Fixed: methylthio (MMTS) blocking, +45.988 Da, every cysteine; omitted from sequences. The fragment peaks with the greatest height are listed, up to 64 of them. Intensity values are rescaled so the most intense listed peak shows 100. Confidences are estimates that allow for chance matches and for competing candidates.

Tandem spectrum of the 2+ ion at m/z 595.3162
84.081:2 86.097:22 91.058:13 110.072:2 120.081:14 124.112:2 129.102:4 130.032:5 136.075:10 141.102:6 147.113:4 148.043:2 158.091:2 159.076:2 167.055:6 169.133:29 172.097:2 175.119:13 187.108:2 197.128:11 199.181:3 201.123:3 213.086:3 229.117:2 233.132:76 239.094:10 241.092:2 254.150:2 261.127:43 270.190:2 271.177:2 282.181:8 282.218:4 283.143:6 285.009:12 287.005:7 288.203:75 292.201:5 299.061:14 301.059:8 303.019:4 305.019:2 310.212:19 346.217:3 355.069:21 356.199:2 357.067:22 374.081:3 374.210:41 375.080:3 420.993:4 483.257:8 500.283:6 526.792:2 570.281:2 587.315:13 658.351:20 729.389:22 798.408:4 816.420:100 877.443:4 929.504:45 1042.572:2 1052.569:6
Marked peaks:
- 175.119: y1
- 288.203: y2
- 500.283: y4
- 587.315: y5
- 658.351: y6
- 729.389: y7
- 816.420: y8
- 929.504: y9
- 261.127: b2
- 374.210: b3
- 158.091: y1-NH3
- 270.190: y2-H2O
- 271.177: y2-NH3
- 483.257: y4-NH3
- 798.408: y8-H2O
- 197.128: b2-CH4SO
- 310.212: b3-CH4SO
- 356.199: b3-H2O
- 233.132: a2
- 346.217: a3
- 159.076: int(SA)
- 201.123: int(IS)
- 213.086: int(PD)
- 229.117: int(DI)
- 86.097: imm. L/I
Proposed sequence: M(ox)LISAASPDIR
Match confidence: 99%
Chemical formula: C50H88N14O17S | Error: +0.5 ppm | Explained intensity: 68% | Backbone bonds with an ion: 8 of 10 | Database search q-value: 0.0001 | Protein match: Transcription factor E2F7 (E2F7, Q96AV8) | Species: Homo sapiens | Observed mass: 1188.618 Da | Order not fixed by the main ion series: M1-L2, P8-D9

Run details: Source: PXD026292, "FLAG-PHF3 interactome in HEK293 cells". Species: Homo sapiens. Experimental condition: strain: HEK293T; material: cells (anti-FLAG immunoprecipitate); time: 48 h after transfection; extract: glycine eluate, trypsin digest. Peptides were produced with trypsin as the protease. These are HCD spectra acquired on Q Exactive.